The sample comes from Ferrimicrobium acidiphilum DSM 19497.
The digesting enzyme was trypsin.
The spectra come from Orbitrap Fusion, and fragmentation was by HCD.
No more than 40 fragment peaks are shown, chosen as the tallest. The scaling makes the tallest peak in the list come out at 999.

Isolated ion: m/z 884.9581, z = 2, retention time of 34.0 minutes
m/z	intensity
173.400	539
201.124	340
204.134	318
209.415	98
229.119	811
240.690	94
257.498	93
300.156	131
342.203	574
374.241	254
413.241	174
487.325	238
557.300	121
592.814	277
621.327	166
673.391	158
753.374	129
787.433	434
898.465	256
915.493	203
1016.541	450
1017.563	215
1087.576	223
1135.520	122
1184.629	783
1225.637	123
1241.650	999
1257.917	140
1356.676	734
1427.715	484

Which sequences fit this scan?
DLLADGPATQNGELGLGK
Conf.: 99%
Other candidates: nothing close

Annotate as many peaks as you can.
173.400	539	?
201.124	340	a2+
204.134	318	y2+
209.415	98	?
229.119	811	b2+
240.690	94	?
257.498	93	?
300.156	131	int LAD
342.203	574	b3+
374.241	254	y4+
413.241	174	b4+
487.325	238	y5+
557.300	121	?
592.814	277	y12++
621.327	166	y13++
673.391	158	y7+
753.374	129	b8+
787.433	434	y8+
898.465	256	y9-NH3+
915.493	203	y9+
1016.541	450	y10+
1017.563	215	?
1087.576	223	y11+
1135.520	122	?
1184.629	783	y12+
1225.637	123	?
1241.650	999	y13+
1257.917	140	?
1356.676	734	y14+
1427.715	484	y15+

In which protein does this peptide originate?
DNA-directed RNA polymerase subunit beta (rpoB, A0A0D8FWV3), residues 691 to 708.